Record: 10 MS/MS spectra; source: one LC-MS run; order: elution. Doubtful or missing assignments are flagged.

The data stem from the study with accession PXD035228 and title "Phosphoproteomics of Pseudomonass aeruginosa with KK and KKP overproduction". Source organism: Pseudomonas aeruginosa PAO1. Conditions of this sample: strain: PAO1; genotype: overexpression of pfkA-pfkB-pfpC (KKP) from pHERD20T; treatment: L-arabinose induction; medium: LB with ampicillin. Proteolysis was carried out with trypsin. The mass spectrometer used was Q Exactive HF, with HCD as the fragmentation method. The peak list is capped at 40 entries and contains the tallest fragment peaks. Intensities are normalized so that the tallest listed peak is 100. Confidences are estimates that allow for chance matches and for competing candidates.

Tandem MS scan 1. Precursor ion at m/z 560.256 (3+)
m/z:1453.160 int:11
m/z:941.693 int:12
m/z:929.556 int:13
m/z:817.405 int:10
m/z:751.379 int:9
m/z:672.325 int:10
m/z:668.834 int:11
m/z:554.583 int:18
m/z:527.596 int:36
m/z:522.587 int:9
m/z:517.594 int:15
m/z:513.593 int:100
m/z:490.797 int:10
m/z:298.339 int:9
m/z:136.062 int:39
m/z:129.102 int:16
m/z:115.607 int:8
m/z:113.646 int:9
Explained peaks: no assignments
Sequence: unknown

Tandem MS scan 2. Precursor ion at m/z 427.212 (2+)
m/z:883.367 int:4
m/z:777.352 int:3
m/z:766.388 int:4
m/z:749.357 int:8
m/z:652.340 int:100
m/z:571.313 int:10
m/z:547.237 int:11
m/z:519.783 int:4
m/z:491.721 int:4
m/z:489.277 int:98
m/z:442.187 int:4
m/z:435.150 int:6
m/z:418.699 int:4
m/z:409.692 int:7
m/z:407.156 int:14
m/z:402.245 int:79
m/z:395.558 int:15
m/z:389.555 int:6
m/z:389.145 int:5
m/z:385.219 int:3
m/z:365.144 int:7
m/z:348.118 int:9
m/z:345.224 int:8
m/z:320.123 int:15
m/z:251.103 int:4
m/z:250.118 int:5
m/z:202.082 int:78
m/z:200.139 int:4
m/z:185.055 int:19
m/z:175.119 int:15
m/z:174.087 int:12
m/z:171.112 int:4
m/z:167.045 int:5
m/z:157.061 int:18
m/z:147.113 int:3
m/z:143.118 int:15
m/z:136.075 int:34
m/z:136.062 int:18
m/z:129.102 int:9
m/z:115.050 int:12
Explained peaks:
y6+: 652.340
y5+: 489.277
y4+: 402.245
b2+: 202.082
immonium Y: 136.075
b2-NH3+: 185.055
internal-GI-CO: 143.118
y1+: 175.119
a2+: 174.087
internal-GG: 115.050
b3-NH3+: 348.118
y3+: 345.224
y7-NH3+: 749.357
b3+: 365.144
b4-NH3+: 435.150
internal-GI: 171.112
internal-YS: 251.103
y7+: 766.388
precursor-NH3++: 418.699
y4-NH3+: 385.219
Sequence: SNYSGGIR, 98%
Modifications: none | Explained intensity: 76% | Source protein: Putative 2C-like protein phosphatase (PA4673.14, C6JW52) | Species: Pseudomonas aeruginosa | Order not fixed by the main ion series: G6-I7

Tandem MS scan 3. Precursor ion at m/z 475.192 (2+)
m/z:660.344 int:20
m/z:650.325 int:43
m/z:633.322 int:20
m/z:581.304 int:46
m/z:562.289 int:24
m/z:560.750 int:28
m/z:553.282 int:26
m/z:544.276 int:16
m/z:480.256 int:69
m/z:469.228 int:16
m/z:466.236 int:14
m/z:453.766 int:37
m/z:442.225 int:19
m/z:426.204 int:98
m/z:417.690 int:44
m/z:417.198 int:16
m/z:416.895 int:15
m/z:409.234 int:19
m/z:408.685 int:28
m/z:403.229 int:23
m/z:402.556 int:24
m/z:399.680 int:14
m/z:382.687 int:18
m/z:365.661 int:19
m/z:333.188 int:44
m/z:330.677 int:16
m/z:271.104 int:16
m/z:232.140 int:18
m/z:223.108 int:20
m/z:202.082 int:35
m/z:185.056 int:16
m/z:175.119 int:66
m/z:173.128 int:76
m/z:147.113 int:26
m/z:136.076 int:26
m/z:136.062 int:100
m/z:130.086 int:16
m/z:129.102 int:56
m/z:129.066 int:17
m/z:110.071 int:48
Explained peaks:
precursor-H3PO4++: 426.204
y4+: 480.256
y1+: 175.119
y5+: 581.304
y3+: 333.188
y6-H3PO4+: 650.325
b2+: 202.082
y2+: 232.140
y7-H3PO4++: 382.687
b2-NH3+: 185.056
b3-H3PO4+: 271.104
Sequence: SNS[Phospho]TFTGR, 99%
Modifications: phosphorylation on S3 | Explained intensity: 36% | Source protein: Uncharacterized protein (PA3052, Q9HZF6) | Species: Pseudomonas aeruginosa | Order not fixed by the main ion series: S1-N2

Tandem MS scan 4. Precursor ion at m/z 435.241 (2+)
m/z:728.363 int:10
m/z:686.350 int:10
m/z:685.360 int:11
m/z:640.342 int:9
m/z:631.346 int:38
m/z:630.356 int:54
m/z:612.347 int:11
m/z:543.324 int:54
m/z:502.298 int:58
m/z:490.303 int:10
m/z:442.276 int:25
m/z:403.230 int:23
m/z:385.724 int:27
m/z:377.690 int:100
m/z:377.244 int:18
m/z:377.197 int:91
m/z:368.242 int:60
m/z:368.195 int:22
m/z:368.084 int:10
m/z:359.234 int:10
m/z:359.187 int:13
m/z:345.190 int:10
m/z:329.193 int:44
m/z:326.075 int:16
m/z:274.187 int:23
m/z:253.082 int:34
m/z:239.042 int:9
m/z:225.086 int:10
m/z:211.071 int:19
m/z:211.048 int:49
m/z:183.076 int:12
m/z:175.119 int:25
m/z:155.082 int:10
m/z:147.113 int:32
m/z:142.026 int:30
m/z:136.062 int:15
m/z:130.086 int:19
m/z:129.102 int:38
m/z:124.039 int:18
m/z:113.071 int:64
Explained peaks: no assignments
Sequence: unknown

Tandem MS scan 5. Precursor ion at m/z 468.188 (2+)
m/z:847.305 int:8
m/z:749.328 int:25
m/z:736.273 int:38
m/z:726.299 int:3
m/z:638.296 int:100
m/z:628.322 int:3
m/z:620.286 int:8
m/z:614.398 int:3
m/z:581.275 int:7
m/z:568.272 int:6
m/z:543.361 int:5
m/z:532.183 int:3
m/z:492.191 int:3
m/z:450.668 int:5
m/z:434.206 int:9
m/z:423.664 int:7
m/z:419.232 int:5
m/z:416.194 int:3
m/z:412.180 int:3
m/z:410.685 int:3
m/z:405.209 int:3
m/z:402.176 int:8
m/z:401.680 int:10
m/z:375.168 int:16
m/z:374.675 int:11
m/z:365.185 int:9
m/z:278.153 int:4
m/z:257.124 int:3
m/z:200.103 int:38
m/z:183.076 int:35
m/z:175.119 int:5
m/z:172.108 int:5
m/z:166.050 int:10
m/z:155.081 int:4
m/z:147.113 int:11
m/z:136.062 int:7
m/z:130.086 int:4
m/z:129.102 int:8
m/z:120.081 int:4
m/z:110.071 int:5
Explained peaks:
y6-H3PO4+: 638.296
b2+: 200.103
y6+: 736.273
b2-NH3+: 183.076
y1+: 147.113
y3+: 365.185
y4-H3PO4+: 434.206
y1-H2O+: 129.102
y7-NH3+: 847.305
y7-H2O++: 423.664
y5-H3PO4+: 581.275
a2+: 172.108
immonium F: 120.081
y1-NH3+: 130.086
y2+: 278.153
y4+: 532.183
b3+: 257.124
Sequence: AQGFS[Phospho]SMK, 95%
Modifications: phosphorylation on S5 | Explained intensity: 66% | Source protein: Outer membrane protein OprG (oprG, Q9HWW1) | Species: Pseudomonas aeruginosa | Order not fixed by the main ion series: A1-Q2

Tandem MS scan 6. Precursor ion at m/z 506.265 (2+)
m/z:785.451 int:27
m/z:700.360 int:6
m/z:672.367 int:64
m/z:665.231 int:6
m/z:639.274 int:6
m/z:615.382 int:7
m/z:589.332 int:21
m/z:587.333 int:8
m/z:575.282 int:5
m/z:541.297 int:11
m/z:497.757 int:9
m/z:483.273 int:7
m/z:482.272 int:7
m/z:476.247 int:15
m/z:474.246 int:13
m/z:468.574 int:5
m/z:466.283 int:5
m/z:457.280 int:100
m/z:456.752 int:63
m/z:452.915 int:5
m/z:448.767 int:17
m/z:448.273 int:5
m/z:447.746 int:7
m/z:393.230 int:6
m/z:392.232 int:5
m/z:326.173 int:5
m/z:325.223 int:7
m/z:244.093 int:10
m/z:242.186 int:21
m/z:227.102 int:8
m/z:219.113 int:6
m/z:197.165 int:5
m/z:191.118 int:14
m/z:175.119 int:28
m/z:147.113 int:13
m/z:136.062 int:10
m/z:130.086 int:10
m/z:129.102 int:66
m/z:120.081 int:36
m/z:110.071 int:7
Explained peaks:
precursor-H3PO4++: 457.280
y6-H3PO4+: 672.367
y1+: 175.119
y7-H3PO4+: 785.451
y5+: 589.332
b2+: 242.186
y4+: 476.247
precursor-NH3++: 497.757
b3-H3PO4+: 325.223
y7-H3PO4++: 393.230
Sequence: KIT[Phospho]LSVDR, 95%
Modifications: phosphorylation on T3 | Explained intensity: 44% | Source protein: Protein kinase domain-containing protein (PA4673.15, C6JW53) | Species: Pseudomonas aeruginosa | Order not fixed by the main ion series: K1-I2, S5-D7

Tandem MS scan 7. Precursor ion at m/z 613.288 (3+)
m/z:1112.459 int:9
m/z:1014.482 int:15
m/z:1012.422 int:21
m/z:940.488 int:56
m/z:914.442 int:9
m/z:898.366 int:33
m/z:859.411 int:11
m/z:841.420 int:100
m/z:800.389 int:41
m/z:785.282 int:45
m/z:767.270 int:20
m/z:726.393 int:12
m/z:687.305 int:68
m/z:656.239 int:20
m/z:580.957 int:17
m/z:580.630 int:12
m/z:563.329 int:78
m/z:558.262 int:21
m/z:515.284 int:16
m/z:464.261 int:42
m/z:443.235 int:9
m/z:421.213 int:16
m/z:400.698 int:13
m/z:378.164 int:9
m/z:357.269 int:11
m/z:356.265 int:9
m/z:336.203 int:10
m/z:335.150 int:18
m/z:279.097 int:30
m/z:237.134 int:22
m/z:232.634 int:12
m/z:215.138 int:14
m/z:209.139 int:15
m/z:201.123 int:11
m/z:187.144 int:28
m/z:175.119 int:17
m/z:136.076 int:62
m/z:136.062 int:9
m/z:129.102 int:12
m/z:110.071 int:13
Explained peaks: no assignments
Sequence: unknown

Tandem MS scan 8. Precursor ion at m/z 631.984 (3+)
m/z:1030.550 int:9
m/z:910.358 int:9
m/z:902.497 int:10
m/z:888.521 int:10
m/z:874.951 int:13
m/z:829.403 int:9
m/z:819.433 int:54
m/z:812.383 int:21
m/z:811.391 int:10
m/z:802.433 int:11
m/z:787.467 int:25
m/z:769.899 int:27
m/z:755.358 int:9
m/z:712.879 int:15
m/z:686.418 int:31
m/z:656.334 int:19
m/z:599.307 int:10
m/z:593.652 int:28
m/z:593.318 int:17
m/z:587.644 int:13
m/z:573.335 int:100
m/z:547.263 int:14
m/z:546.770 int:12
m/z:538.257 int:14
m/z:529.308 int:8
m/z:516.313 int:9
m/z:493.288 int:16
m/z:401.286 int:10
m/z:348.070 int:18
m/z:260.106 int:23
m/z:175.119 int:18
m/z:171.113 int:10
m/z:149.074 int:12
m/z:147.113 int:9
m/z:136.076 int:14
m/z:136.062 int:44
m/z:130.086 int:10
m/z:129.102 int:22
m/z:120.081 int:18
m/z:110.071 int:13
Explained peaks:
y5+: 573.335
y6+: 686.418
y7+: 787.467
b2-H2O++: 120.081
y1+: 175.119
y9++: 493.288
y8+: 888.521
b8-H3PO4+: 811.391
y3+: 401.286
y4+: 516.313
Sequence: KQEVES[Phospho]AGPTTIGDLIR, 70%; KQEVESAGPT[Phospho]TIGDLIR, 30%
Source protein: Small ribosomal subunit protein bS1 (rpsA, Q9HZ71) | Species: Pseudomonas aeruginosa

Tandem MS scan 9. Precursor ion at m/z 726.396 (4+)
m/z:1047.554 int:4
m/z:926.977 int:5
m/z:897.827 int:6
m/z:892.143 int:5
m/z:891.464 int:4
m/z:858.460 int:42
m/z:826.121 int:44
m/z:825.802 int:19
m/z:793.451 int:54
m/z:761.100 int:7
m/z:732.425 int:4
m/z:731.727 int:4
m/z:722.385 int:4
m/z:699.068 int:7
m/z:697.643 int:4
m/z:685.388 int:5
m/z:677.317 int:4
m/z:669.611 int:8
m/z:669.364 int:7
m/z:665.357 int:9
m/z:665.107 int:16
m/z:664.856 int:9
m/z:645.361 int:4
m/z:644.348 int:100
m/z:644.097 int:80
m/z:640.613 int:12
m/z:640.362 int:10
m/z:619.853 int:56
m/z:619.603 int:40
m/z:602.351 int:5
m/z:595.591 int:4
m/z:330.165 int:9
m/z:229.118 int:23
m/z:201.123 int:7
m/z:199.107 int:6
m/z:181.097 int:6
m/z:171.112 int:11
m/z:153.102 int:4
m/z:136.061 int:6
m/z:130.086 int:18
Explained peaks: no assignments
Sequence: no reliable match

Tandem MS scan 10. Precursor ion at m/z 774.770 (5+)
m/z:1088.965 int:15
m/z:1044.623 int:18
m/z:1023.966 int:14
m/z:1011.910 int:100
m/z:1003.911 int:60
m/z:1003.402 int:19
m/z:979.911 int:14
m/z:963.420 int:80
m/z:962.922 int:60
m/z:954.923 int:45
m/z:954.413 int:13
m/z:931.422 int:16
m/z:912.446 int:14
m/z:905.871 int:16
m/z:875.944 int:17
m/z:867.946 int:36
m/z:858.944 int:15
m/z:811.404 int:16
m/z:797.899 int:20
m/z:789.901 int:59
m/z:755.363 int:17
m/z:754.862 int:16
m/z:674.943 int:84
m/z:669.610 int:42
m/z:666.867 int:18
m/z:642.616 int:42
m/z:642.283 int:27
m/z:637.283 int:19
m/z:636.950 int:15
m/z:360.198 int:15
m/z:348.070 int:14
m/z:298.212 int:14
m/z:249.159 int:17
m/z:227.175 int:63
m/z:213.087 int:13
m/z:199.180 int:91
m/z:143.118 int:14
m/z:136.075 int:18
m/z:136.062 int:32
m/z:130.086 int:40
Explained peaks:
y19++: 1011.910
a2+: 199.180
y19+++: 674.943
y19-H3PO4++ iso1: 963.420
b2+: 227.175
y19-H3PO4++: 962.922
b16++: 789.901
b18++: 867.946
y19-NH3++: 1003.402
b10+: 1044.623
b14++: 666.867
y17++: 905.871
b18-H2O++: 858.944
y4+: 360.198
y9+: 912.446
b3+: 298.212
y19-CH4SO++: 979.911
internal-PD: 213.087
Sequence: LLATQPHGLISGSGMDVGLPDGQM[Oxidation]GNS[Phospho]EVGHMNLGAGR, 75%; LLATQPHGLISGSGM[Oxidation]DVGLPDGQMGNS[Phospho]EVGHMNLGAGR, 10%; anything else, 15%
Source protein: 2,3-bisphosphoglycerate-independent phosphoglycerate mutase (gpmI, Q9HU53) | Species: Pseudomonas aeruginosa